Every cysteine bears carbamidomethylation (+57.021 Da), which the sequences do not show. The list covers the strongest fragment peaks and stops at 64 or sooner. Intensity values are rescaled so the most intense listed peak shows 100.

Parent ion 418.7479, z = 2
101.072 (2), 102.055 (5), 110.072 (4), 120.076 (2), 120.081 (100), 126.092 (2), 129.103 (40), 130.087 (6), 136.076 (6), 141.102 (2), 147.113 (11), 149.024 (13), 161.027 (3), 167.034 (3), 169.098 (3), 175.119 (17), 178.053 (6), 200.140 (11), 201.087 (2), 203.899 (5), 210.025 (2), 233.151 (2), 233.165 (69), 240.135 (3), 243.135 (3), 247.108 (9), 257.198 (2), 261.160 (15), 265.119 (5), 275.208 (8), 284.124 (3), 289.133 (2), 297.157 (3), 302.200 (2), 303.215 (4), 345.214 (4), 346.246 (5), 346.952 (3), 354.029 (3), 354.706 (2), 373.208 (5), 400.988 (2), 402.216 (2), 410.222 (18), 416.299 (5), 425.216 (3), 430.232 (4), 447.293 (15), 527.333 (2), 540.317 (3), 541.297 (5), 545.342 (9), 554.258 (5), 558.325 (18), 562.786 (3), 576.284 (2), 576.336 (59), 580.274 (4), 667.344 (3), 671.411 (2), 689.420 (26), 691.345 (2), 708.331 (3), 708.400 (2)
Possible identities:
1. FLETAKK, secure
PTMs: none
Mass error: +1.1 ppm
Matched intensity: 68%
Cleavages seen: 6 of 6
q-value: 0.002
Marked peaks: [(102.055, "Imm-E"), (120.081, "Imm-F"), (129.103, "y1-H2O"), (130.087, "y1-NH3"), (147.113, "y1"), (200.140, "AK internal"), (233.165, "a2"), (243.135, "LE internal"), (257.198, "y2-H2O"), (261.160, "b2"), (275.208, "y2"), (345.214, "y6++"), (346.246, "y3"), (430.232, "ETAK internal"), (447.293, "y4"), (558.325, "y5-H2O"), (576.336, "y5"), (671.411, "y6-H2O"), (689.420, "y6")]

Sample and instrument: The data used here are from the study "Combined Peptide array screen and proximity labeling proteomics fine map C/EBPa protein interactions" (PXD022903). Species: Homo sapiens. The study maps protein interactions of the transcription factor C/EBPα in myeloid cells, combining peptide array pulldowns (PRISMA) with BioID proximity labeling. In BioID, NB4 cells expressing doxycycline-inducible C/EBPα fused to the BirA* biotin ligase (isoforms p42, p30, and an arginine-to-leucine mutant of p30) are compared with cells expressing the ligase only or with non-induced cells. Sample details: strain: NB4; material: cells; extract: neutravidin pulldown of biotinylated proteins; method: BioID, label-free DDA, Q Exactive HF-X. Proteins were cut into peptides with trypsin. Fragmentation type: HCD.